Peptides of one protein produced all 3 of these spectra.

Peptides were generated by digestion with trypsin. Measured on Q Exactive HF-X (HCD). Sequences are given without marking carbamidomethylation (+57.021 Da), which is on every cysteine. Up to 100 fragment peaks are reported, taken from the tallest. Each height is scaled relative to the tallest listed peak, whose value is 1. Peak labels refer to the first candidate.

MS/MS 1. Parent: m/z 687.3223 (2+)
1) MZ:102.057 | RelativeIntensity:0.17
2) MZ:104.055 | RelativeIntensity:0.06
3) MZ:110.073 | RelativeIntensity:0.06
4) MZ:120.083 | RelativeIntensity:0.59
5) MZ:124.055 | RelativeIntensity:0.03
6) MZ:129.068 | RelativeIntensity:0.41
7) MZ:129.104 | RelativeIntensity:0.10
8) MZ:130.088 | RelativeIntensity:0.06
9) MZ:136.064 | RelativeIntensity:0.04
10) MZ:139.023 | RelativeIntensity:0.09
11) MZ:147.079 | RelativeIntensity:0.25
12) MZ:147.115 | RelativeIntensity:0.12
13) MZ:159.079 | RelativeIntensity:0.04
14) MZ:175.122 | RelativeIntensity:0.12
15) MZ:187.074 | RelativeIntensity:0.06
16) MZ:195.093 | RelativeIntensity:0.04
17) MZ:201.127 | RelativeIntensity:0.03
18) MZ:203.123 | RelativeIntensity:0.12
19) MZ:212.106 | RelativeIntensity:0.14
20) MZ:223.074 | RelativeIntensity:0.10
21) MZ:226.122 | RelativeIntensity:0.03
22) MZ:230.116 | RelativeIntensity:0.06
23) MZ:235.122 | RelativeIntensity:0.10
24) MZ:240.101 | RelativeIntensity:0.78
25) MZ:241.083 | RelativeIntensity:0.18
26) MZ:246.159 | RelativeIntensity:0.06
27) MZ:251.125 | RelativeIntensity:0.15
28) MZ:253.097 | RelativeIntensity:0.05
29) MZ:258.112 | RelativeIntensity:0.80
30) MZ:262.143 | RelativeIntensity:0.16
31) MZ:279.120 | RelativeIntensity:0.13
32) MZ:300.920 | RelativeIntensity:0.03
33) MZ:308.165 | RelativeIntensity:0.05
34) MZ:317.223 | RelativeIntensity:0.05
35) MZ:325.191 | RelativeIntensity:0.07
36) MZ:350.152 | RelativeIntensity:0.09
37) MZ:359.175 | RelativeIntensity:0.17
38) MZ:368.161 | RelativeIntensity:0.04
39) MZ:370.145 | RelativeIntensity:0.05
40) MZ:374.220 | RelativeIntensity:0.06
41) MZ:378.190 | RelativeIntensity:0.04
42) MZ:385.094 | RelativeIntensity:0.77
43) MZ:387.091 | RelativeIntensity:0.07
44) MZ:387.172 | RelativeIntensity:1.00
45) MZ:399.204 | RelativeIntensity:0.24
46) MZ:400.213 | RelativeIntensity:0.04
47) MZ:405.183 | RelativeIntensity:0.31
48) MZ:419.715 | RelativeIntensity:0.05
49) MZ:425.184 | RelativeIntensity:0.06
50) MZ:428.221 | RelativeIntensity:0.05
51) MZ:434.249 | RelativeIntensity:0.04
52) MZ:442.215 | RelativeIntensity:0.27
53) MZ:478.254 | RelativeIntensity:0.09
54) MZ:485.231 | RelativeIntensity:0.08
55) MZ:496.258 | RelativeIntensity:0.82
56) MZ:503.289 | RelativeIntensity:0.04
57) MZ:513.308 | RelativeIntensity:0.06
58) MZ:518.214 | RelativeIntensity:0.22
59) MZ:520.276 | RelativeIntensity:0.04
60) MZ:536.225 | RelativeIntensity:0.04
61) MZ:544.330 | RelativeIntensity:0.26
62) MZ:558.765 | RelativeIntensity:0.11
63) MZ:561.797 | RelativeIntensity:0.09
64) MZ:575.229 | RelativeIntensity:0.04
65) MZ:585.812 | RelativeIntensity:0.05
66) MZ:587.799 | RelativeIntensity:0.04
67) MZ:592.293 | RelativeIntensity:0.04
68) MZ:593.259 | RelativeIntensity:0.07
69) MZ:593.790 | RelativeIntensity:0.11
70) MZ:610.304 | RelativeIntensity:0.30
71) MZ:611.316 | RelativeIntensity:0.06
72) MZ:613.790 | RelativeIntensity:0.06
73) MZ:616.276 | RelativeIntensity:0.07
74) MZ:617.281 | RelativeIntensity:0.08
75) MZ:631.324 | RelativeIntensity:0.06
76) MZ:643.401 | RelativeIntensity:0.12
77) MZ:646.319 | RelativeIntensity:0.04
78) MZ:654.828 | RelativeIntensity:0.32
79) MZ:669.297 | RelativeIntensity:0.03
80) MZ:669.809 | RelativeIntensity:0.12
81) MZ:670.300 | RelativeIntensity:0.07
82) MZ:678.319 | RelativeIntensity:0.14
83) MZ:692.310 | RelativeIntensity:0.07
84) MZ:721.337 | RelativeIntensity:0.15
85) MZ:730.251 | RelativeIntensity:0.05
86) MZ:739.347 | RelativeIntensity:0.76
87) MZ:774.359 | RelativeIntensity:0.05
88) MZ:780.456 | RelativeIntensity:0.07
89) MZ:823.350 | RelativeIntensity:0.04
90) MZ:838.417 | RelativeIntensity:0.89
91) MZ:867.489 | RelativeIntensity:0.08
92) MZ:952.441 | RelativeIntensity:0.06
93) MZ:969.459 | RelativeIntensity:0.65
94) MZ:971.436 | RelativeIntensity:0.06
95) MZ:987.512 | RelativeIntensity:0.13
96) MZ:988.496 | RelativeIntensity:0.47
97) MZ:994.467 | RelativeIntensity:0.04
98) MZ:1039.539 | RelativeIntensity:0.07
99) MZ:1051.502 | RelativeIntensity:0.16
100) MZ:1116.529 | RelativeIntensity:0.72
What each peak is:
- y1 +K, 147.115
- y2 +D, 262.143
- y3 +H, 399.204
- y4 +P, 496.258
- y5 +N, 610.304
- y6 +E, 739.347
- y7 +V, 838.417
- y7 2+, 419.715
- y8 +M, 969.459
- y8 2+, 485.231
- y9 +F, 1116.529
- y9 2+, 558.765
- b2 +EQ, 258.112
- b3 +F, 405.183
- b4 +M, 536.225
- y1-H2O, 129.104
- y1-NH3, 130.088
- y5-H2O, 592.293
- y6-H2O, 721.337
- y8-NH3, 952.441
- y10-H2O 2+, 613.790
- b2-H2O, 240.101
- b2-NH3, 241.083
- b3-H2O, 387.172
- b4-H2O, 518.214
- b5-H2O, 617.281
- a1, 102.057
- a2, 230.116
- prec-H2O 2+, 678.319
- int(NP), 212.106
- int(PH), 235.122
- int(FM-CO), 251.125
- int(HD), 253.097
- int(FM), 279.120
- int(PHD), 350.152
- int(FMV), 378.190
- imm. M, 104.055
- imm. H, 110.073
- imm. F, 120.083
Peptide: EQFMVENPHDK
Confidence in the match: 99%

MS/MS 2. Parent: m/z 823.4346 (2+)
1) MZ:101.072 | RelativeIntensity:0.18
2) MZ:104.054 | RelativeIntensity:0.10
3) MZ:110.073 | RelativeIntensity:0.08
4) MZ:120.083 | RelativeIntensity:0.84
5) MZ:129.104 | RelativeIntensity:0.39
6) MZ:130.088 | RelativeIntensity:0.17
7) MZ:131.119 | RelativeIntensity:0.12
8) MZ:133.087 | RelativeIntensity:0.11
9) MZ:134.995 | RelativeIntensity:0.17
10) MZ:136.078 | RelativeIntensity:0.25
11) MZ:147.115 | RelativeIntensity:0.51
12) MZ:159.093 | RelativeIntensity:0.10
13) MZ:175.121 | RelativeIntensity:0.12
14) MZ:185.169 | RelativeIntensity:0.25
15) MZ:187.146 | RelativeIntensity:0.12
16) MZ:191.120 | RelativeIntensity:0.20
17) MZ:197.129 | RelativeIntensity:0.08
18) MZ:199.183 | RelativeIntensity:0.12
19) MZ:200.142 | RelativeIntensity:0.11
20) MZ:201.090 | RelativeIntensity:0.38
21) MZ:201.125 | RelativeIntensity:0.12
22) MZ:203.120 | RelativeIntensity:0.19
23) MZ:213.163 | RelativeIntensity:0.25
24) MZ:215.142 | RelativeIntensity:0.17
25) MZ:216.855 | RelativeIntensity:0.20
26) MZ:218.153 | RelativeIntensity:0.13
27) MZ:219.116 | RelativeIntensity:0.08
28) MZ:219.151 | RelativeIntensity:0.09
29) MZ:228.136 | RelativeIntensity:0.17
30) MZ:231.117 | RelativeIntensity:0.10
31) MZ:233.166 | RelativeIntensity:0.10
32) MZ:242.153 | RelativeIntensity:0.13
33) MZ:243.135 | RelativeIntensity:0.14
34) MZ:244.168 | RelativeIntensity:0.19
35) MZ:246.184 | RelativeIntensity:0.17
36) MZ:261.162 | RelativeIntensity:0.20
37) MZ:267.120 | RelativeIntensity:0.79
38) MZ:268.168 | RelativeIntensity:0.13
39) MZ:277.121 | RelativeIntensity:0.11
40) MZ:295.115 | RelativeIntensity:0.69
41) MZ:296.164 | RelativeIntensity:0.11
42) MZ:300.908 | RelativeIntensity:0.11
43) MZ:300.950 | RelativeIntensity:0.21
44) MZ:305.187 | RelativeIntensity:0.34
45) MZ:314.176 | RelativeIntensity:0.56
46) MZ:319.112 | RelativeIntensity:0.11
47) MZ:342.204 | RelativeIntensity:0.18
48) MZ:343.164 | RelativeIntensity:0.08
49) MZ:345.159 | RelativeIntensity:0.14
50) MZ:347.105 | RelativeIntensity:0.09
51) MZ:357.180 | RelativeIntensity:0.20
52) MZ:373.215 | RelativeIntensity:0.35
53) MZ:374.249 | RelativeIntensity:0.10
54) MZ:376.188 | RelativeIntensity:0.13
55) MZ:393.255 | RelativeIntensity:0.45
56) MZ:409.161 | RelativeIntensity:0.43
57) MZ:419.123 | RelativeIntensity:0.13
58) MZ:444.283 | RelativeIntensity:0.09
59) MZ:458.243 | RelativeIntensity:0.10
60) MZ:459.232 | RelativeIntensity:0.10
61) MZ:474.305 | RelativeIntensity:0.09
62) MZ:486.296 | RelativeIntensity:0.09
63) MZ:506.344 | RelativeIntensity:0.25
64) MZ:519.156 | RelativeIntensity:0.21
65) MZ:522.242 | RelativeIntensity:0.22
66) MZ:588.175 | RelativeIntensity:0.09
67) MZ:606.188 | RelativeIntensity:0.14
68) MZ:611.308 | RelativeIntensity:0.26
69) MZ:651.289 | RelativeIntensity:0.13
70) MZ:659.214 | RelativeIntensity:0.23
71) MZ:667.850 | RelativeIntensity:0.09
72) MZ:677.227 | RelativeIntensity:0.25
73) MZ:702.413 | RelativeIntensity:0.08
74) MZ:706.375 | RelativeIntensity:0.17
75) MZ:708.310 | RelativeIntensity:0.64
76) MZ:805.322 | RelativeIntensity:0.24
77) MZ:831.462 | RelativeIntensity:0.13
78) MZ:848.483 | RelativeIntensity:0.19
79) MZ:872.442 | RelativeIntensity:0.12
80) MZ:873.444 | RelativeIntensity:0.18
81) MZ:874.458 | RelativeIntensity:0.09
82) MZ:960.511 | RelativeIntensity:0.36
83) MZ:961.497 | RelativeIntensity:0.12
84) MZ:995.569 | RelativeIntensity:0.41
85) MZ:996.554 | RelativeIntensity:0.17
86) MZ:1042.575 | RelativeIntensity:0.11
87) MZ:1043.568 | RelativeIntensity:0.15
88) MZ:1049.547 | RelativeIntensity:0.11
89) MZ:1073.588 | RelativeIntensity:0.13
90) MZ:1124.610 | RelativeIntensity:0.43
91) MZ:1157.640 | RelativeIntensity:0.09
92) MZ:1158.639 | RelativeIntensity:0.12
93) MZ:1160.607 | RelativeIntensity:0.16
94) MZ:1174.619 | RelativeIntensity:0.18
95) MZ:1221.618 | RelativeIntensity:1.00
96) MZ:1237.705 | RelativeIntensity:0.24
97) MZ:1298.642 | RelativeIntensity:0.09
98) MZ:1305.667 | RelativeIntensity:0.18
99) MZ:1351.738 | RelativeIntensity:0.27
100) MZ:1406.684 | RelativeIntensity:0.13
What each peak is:
- y1 +K, 147.115
- y2 +V, 246.184
- y3 +F, 393.255
- y4 +I, 506.344
- y7 +NEV, 848.483
- y8 +F, 995.569
- y9 +E, 1124.610
- y10 +L, 1237.705
- y11 +N, 1351.738
- b2 +M[Oxidation]F, 295.115
- b3 +N, 409.161
- b4 +L, 522.242
- b5 +E, 651.289
- y1-H2O, 129.104
- y1-NH3, 130.088
- y7-NH3, 831.462
- y11-NH3 2+, 667.850
- b2-CH4SO, 231.117
- b3-CH4SO, 345.159
- b4-CH4SO, 458.243
- a2, 267.120
- int(EVI), 342.204
- int(NEV), 343.164
- int(NLE), 357.180
- imm. M, 104.054
- imm. F, 120.083
Peptide: M[Oxidation]FNLEFNEVIFVK
Confidence in the match: 99%

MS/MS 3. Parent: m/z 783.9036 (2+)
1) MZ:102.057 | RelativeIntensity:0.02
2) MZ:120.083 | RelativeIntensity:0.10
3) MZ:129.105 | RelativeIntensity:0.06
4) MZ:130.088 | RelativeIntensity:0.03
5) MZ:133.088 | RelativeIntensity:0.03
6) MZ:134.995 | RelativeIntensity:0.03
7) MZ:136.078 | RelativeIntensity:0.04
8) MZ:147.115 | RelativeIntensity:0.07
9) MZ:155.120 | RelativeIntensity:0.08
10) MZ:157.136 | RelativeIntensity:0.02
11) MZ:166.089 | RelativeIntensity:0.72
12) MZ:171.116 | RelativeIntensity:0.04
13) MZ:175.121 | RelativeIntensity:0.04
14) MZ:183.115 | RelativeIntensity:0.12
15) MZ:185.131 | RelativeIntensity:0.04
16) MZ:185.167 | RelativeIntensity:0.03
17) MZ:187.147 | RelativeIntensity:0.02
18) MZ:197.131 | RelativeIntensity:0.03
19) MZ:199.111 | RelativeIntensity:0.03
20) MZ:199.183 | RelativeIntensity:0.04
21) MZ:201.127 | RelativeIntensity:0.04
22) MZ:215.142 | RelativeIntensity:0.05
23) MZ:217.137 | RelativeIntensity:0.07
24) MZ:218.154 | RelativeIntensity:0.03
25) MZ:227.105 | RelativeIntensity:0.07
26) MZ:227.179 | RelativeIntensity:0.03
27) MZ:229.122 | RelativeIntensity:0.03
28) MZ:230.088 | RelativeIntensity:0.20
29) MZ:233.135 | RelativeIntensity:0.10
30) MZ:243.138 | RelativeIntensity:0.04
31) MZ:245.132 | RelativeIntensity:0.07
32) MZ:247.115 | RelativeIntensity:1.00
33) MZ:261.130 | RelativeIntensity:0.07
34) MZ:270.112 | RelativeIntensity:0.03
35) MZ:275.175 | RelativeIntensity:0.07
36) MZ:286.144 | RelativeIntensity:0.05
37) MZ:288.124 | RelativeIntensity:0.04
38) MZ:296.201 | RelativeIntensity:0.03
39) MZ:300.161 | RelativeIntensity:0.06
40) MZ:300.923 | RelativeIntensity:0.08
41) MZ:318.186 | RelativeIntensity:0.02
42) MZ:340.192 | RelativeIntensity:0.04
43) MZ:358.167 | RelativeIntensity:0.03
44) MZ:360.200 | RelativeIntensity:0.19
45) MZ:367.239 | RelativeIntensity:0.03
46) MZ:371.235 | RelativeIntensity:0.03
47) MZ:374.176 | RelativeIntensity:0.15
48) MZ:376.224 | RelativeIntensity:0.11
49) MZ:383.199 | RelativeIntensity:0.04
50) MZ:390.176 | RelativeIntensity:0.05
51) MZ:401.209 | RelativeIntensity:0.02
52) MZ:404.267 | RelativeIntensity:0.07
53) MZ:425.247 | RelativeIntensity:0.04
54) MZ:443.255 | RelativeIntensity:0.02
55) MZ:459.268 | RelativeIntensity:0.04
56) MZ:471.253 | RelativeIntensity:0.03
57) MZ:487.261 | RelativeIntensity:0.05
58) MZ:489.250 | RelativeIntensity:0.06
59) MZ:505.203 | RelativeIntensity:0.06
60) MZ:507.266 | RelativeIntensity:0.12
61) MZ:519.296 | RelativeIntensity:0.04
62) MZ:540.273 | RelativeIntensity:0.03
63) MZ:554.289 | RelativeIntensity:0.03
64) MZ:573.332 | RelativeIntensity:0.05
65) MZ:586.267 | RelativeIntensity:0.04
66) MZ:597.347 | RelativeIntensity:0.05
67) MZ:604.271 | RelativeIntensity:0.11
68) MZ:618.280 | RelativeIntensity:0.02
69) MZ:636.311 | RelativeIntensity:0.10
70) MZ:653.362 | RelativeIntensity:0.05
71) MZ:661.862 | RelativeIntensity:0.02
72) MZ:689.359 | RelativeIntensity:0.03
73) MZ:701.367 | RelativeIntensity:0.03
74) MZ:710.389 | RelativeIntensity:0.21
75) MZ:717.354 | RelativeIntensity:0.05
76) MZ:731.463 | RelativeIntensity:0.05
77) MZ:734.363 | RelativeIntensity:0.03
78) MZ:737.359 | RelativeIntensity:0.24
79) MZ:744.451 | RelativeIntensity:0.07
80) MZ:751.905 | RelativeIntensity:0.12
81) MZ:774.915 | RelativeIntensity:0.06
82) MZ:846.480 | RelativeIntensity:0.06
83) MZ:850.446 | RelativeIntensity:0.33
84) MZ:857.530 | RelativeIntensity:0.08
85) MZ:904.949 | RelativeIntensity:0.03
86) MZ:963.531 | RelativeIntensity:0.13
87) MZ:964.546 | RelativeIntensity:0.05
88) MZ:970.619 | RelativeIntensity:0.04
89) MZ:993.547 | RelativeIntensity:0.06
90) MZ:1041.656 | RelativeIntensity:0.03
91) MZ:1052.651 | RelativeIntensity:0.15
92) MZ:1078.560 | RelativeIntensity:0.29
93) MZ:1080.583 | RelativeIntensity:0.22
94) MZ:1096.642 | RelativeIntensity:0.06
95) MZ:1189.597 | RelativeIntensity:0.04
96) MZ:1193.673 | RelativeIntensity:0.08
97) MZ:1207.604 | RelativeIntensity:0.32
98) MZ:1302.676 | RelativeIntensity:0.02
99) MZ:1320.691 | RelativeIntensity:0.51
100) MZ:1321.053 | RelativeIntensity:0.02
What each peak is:
- y1 +K, 147.115
- y2 +A, 218.154
- y3 +G, 275.175
- y4 +T, 376.224
- y5 +M, 507.266
- y6 +E, 636.311
- y7 +T, 737.359
- y8 +L, 850.446
- y9 +I, 963.531
- y10 +D, 1078.560
- y11 +E, 1207.604
- y12 +I, 1320.691
- y13 2+ +M[Oxidation], 734.363
- b2 +VM[Oxidation], 247.115
- b3 +I, 360.200
- b5 +ED, 604.271
- b6 +I, 717.354
- y1-H2O, 129.105
- y1-NH3, 130.088
- y2-NH3, 201.127
- y11-H2O, 1189.597
- y12-H2O, 1302.676
- b2-CH4SO, 183.115
- b3-CH4SO, 296.201
- b4-CH4SO, 425.247
- b5-CH4SO, 540.273
- b5-H2O, 586.267
- b6-CH4SO, 653.362
- a6, 689.359
- prec-CH4SO 2+, 751.905
- int(LT-CO), 187.147
- int(LT-H2O), 197.131
- int(IL-CO), 199.183
- int(LT), 215.142
- int(IL), 227.179
- int(DI), 229.122
- int(M[Oxidation]I-CO), 233.135
- int(IE), 243.138
- int(M[Oxidation]I), 261.130
- int(IED), 358.167
- int(M[Oxidation]IE), 390.176
- int(DILT), 443.255
- int(IEDI), 471.253
- int(M[Oxidation]IED), 505.203
- imm. E, 102.057
Peptide: VM[Oxidation]IEDILTEMTGAK
Confidence in the match: 99%
Looks chimeric with: AESLLPIVGLPESIK/2 at m/z 783.48, with b3 288.124, b4 401.209, y5 573.332, y10 1052.651

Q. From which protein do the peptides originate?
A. Ethanolamine ammonia-lyase small subunit (eutC, A0A1D2LYJ2, Brochothrix thermosphacta).

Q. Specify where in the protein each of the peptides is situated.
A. VMIEDILTEMTGAK (8-21), EQFMVENPHDK (56-66), MFNLEFNEVIFVK (193-205).

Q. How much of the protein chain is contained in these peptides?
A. 13%, that is 38 of 297 residues.